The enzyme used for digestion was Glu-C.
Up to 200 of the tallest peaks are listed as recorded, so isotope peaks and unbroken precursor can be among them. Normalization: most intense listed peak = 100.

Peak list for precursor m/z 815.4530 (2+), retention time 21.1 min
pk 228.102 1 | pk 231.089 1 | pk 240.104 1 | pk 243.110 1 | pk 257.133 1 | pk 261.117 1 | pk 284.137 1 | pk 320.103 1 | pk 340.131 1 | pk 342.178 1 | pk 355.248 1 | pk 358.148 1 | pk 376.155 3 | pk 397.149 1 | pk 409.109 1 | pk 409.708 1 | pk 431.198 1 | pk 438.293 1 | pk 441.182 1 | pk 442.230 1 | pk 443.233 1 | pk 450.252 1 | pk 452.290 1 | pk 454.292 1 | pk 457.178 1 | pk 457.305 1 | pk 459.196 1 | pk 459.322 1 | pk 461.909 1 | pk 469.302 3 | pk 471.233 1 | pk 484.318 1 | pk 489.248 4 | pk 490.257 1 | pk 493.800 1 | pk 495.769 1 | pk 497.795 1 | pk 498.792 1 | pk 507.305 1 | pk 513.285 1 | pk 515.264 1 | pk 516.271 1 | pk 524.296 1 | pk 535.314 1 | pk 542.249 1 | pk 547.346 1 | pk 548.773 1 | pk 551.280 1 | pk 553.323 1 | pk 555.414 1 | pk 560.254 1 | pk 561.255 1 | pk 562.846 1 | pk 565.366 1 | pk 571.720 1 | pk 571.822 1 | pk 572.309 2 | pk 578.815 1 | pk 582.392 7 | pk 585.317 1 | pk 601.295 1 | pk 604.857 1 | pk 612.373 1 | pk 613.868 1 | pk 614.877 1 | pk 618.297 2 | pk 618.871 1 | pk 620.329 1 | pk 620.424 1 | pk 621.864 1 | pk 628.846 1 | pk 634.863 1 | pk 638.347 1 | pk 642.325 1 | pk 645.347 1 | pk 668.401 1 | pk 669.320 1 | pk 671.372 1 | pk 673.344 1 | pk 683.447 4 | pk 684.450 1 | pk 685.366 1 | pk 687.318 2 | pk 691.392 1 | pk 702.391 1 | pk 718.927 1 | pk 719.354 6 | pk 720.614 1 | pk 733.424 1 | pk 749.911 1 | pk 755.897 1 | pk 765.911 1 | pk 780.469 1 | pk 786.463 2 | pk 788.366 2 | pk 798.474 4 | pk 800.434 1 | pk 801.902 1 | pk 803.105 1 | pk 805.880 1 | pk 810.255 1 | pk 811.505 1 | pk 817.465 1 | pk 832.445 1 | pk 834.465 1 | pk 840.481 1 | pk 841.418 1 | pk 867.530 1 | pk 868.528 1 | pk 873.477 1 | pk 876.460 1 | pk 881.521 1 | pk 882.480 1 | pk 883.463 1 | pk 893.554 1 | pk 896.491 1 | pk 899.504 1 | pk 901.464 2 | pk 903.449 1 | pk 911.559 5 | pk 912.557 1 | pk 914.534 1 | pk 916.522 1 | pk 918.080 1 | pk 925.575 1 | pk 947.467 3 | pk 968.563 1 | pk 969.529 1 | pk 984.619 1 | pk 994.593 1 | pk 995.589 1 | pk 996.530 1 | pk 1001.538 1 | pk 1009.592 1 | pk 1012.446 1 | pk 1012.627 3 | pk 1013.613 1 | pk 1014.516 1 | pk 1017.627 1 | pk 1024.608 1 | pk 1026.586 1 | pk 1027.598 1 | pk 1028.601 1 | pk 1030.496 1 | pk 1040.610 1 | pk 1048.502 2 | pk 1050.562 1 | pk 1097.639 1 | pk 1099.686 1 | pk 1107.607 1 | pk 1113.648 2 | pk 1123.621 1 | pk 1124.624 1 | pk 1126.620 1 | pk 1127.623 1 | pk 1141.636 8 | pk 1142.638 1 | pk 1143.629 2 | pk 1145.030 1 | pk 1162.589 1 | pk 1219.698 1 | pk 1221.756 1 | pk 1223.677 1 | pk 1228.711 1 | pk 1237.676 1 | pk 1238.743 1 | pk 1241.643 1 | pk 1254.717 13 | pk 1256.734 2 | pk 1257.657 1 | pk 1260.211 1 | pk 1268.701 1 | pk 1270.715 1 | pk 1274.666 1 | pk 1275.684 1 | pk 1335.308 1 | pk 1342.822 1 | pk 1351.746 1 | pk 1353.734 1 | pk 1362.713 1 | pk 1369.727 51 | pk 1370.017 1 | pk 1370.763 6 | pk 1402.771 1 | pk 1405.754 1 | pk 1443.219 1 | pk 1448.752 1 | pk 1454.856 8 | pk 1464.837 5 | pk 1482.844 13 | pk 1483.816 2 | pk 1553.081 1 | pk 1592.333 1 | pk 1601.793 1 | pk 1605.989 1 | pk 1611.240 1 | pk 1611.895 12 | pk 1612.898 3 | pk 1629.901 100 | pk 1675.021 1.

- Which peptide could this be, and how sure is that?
  1. VQKLLTDLTEIDLE - near certain, 99%

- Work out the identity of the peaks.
  - y4, 489.248
- y5, 618.297
- y6, 719.354
- y7, 832.445
- y8, 947.467
- y9, 1048.502
- y11, 1274.666
- y12, 1402.771
- y13++, 765.911
- b5, 582.392
- b6, 683.447
- b7, 798.474
- b8, 911.559
- b10, 1141.636
- b11, 1254.717
- b13, 1482.844
- y9-H2O, 1030.496
- b4-NH3, 452.290
- b5-NH3, 565.366
- b7-H2O, 780.469
- b8-H2O, 893.554
- b9-H2O, 994.593
- b9-H2O++, 497.795
- b10-H2O, 1123.621
- b11-H2O++, 618.871
- b12-H2O, 1351.746
- b13-H2O, 1464.837
- b13-NH3++, 733.424
- a10, 1113.648
- a13, 1454.856
- precursor, 1629.901
- b6 M+1, 684.450
- b8 M+1, 912.557
- b9-H2O M+1, 995.589
- b10-H2O M+1, 1124.624
- b10 M+1, 1142.638

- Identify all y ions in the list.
  y4, y5, y6, y7, y8, y9, y11, y12 and y13.

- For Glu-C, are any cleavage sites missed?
  The chain stayed uncut after E10, which makes 1.

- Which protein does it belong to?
  Mitochondrial Ribosomal Protein, Small (mrps-22, Q9U3Q0), residues 47 to 60.

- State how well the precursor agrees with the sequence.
  The theoretical value, m/z 815.4509, yields a relative error of +2.6 ppm.